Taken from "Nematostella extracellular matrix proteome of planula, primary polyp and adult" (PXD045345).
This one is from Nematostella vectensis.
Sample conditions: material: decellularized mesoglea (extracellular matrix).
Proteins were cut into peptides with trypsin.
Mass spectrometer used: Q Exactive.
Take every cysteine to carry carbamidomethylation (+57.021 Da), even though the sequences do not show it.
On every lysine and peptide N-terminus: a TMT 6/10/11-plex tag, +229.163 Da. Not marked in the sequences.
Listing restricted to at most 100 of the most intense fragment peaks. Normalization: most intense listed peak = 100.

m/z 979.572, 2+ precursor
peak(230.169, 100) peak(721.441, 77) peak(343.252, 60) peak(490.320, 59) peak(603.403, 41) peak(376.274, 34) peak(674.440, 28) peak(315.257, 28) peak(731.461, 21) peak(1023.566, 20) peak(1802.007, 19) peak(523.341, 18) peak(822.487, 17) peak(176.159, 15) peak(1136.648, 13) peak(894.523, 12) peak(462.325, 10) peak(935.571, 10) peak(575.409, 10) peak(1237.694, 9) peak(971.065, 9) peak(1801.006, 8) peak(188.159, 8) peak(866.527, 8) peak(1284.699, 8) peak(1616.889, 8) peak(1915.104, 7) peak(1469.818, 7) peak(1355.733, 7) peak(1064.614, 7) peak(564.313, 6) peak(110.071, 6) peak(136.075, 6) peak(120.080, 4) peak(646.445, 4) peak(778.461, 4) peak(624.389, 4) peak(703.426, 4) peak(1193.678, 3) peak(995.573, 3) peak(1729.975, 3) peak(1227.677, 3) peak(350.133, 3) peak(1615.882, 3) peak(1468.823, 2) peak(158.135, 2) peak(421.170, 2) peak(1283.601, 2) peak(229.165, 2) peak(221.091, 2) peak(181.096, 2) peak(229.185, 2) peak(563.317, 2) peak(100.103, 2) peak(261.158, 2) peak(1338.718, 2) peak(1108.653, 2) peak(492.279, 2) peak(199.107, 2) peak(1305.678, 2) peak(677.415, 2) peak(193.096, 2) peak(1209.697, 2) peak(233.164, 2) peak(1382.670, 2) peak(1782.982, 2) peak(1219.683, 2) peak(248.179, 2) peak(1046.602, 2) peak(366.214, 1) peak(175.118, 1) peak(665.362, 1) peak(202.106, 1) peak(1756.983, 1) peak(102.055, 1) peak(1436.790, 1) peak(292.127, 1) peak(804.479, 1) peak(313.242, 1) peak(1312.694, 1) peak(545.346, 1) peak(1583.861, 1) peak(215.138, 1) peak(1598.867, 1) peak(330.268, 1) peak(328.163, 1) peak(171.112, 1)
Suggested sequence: LFLAGYELTPTFK - firm
Mods: only the fixed ones
Formula: C90[13C]8H150N16[15N]2O23
Theoretical neutral mass: 1957.1330 Da
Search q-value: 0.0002
Species: Nematostella vectensis
Neutral mass: 1957.129 Da
Order taken from the database: none
Fragment ions:
m/z 376.274: y1+ +K
m/z 523.341: y2+ +F
m/z 624.389: y3+ +T
m/z 721.441: y4+ +P
m/z 822.487: y5+ +T
m/z 935.571: y6+ +L
m/z 1064.614: y7+ +E
m/z 1227.677: y8+ +Y
m/z 1284.699: y9+ +G
m/z 1355.733: y10+ +A
m/z 1468.823: y11+ +L
m/z 1615.882: y12+ +F
m/z 343.252: b1+ +L
m/z 490.320: b2+ +F
m/z 603.403: b3+ +L
m/z 674.440: b4+ +A
m/z 731.461: b5+ +G
m/z 894.523: b6+ +Y
m/z 1023.566: b7+ +E
m/z 1136.648: b8+ +L
m/z 1237.694: b9+ +T
m/z 703.426: y4-H2O+
m/z 804.479: y5-H2O+
m/z 1046.602: y7-H2O+
m/z 1338.718: y10-NH3+
m/z 1598.867: y12-NH3+
m/z 1219.683: b9-H2O+
m/z 315.257: a1+
m/z 462.325: a2+
m/z 575.409: a3+
m/z 646.445: a4+
m/z 866.527: a6+
m/z 995.573: a7+
m/z 1108.653: a8+
m/z 1209.697: a9+
m/z 171.112: int TP-CO
m/z 181.096: int TP-H2O
m/z 193.096: int GY-CO
m/z 199.107: int TP
m/z 215.138: int LT
m/z 221.091: int GY
m/z 233.164: int FL-CO
m/z 261.158: int FL
m/z 292.127: int AGY
m/z 350.133: int GYE
m/z 421.170: int AGYE
m/z 102.055: imm(E)
m/z 120.080: imm(F)
m/z 136.075: imm(Y)
m/z 230.169: whole tag